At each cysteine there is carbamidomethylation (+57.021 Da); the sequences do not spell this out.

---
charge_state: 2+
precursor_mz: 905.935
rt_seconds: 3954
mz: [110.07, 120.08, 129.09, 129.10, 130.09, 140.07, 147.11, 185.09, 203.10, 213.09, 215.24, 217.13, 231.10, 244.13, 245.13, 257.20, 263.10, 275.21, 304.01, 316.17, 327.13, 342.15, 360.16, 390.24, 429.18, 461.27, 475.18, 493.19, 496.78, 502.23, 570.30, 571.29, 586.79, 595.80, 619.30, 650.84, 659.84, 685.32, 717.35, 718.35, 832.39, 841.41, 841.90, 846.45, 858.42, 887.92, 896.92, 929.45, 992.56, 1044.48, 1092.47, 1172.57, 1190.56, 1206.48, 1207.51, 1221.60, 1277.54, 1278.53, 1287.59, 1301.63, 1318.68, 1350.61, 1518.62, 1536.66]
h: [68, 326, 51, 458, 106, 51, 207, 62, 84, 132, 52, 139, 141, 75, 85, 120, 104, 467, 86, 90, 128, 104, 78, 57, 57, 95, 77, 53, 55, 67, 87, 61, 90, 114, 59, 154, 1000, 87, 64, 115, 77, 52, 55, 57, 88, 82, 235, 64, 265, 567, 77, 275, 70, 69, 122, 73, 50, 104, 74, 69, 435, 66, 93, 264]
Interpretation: ETFDPNDFRVEADKK
Probability: 0.99
Formula: C79H119N21O28
Monoisotopic mass: 1809.8533 Da
Cleavages seen: 9 of 14
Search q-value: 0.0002
From protein: Chemotaxis protein (HCBAA847_0297, A0AAI8MHG5)
Position in protein: 32-46
Protein's organism: Helicobacter cinaedi
Measured neutral mass: 1809.855 Da
Residues whose order the peaks leave open: P5-D7, F8-E11
Marked peaks: y1 +K = 147.11, y2 +K = 275.21, y3 +D = 390.24, y4 +A = 461.27, y8 = 992.56, y8 2+ = 496.78, y11 +PND = 1318.68, y11 2+ = 659.84, y12 2+ +D = 717.35, y14 2+ +TF = 841.41, b2 +ET = 231.10, b4 +FD = 493.19, b11 = 1350.61, b13 +AD = 1536.66, y1-H2O = 129.10, y1-NH3 = 130.09, y2-H2O = 257.20, y11-NH3 = 1301.63, y11-H2O 2+ = 650.84, b2-H2O = 213.09, b3-H2O = 360.16, b4-H2O = 475.18, a2 = 203.10, p-H2O 2+ = 896.92, internal-DK = 244.13, internal-FD = 263.10, internal-DPN = 327.13, F immonium = 120.08

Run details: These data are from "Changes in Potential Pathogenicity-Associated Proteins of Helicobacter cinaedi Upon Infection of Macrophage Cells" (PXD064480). Sample: Helicobacter cinaedi CCUG 18818 = ATCC BAA-847. Conditions of this sample: strain: ATCC BAA-847. Proteins were subjected to digestion with trypsin. Recorded on Q Exactive HF.